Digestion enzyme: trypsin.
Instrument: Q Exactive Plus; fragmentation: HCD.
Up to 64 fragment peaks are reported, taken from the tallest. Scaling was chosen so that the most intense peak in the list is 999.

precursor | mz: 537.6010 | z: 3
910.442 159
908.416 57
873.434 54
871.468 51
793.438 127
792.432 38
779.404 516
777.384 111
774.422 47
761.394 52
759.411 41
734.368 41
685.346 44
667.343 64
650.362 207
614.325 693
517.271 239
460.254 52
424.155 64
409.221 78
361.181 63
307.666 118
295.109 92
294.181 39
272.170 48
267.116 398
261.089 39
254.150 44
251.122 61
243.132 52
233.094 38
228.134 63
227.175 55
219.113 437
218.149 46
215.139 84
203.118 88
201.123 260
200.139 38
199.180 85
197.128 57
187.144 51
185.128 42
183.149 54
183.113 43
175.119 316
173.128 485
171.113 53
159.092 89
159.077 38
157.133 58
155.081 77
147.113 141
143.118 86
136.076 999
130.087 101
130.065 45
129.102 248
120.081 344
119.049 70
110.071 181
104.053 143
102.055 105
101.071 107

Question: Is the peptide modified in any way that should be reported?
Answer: Yes, the peptide is modified: oxidation on M9.

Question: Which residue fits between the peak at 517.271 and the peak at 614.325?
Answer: It works out to 97.054, which fits proline (P) (residue mass 97.053).

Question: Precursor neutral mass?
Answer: 1609.781 Da [(m/z − 1.00728) × 3].

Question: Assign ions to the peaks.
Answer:
y1 +R	175.119
y3 +AD	361.181
y4 +V	460.254
y5 +G	517.271
y6 +P	614.325
y6++	307.666
y7 +F	761.394
b2 +TV	201.123
b2-H2O	183.113
b8-H2O	685.346
a2	173.128
int(GVA)	228.134
int(PGV)	254.150
immonium M	104.053
immonium F	120.081

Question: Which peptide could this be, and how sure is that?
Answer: TVLSGGSTM[Oxidation]FPGVADR, probability 0.99

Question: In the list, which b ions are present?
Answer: b2.

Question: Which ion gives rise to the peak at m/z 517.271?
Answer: The ion at m/z 517.271 is y5, corresponding to the last 5 residues (GVADR), charge 1+.

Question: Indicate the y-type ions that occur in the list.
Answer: y1, y3, y4, y5, y6 and y7.